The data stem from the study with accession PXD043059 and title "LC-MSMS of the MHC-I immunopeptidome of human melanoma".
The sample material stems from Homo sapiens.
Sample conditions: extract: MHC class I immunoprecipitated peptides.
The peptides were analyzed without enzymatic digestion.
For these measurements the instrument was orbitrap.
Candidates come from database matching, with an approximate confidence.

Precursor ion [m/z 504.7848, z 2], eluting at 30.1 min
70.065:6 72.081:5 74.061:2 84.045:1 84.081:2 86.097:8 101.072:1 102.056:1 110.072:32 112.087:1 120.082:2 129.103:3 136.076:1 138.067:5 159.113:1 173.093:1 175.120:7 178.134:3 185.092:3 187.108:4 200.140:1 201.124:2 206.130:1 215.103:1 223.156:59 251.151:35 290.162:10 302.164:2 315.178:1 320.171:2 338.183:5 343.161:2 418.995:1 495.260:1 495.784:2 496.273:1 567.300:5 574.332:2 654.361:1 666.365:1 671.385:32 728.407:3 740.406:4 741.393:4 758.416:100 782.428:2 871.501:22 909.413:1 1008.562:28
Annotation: {"175.12": "y1 +R", "574.33": "y6", "671.39": "y7 +P", "758.42": "y8 +S", "871.50": "y9 +I", "251.15": "b2 +HI", "338.18": "b3 +S", "654.36": "y7-NH3", "740.41": "y8-H2O", "741.39": "y8-NH3", "320.17": "b3-H2O", "223.16": "a2", "495.78": "parent-H2O++", "496.27": "parent-NH3++", "1008.56": "parent", "185.09": "internal SP", "201.12": "internal IS", "70.07": "Imm-P", "86.10": "Imm-L/I", "110.07": "Imm-H", "112.09": "Imm-R-NH3"}
Hits:
  HISPAGSIAR (firm)
Modified residues: none; Formula: C43H73N15O13; Precursor mass error: +3.8 ppm; Share of listed intensity explained: 84%; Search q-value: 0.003; Protein match: Iron-responsive element-binding protein 2 (IREB2, P48200); Protein positions: 754-763; Protein's organism: Homo sapiens